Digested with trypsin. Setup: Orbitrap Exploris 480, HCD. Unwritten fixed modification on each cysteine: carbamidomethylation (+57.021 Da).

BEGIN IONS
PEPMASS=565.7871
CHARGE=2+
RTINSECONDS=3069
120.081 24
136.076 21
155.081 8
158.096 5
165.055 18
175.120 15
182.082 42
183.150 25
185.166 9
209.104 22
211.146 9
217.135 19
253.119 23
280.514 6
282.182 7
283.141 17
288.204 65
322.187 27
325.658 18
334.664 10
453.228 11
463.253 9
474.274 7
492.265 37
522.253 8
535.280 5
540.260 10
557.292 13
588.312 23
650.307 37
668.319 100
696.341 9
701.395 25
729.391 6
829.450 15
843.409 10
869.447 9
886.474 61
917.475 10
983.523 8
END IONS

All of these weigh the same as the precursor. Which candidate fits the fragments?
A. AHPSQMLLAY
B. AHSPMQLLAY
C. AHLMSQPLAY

(C)

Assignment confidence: 99%
Annotation:
immonium Y: 136.08
y1: 182.08
internal-PL-CO: 183.15
b2: 209.10
internal-PL: 211.15
y2: 253.12
internal-PLA: 282.18
b3: 322.19
b6-H2O++: 325.66
b6++: 334.66
b4: 453.23
y4: 463.25
b5-H2O: 522.25
b5: 540.26
b6-H2O: 650.31
b6: 668.32